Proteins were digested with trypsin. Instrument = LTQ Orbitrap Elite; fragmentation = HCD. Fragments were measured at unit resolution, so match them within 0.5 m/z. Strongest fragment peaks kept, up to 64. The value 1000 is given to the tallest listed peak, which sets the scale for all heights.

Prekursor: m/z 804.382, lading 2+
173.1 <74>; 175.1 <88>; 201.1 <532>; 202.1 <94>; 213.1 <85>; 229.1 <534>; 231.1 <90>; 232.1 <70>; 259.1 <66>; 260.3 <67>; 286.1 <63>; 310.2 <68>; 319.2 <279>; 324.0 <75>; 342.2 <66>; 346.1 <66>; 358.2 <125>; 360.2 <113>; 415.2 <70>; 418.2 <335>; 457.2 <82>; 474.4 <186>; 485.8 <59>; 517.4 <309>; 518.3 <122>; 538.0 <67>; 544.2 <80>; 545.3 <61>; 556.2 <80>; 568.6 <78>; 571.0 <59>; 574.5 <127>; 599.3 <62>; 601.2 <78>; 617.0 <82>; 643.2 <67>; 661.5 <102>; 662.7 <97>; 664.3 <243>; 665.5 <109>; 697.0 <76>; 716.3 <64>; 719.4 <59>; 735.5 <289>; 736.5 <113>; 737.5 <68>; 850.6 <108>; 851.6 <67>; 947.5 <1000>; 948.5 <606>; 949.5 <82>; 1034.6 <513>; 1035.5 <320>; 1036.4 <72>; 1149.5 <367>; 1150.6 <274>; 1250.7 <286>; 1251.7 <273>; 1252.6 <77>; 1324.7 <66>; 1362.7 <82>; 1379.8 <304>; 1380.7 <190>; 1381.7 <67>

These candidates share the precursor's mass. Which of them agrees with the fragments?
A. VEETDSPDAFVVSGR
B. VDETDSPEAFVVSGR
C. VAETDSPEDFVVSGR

(A)
Per candidate, the matched b and y ions number 18 for A, 8 for B and 7 for C.

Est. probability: 0.99
Fragment matches:
mz,ion
175.1,y1
319.2,y3
418.2,y4
517.4,y5
664.3,y6
735.5,y7
850.6,y8
947.5,y9
474.4,y9(2+)
1034.6,y10
1149.5,y11
1250.7,y12
1379.8,y13
229.1,b2
358.2,b3
574.5,b5
661.5,b6
617.0,y12-H2O(2+)
1362.7,y13-NH3
556.2,b5-H2O
643.2,b6-H2O
201.1,a2
518.3,y5 M+1
665.5,y6 M+1
736.5,y7 M+1
851.6,y8 M+1
948.5,y9 M+1
1035.5,y10 M+1
1150.6,y11 M+1
1251.7,y12 M+1
1380.7,y13 M+1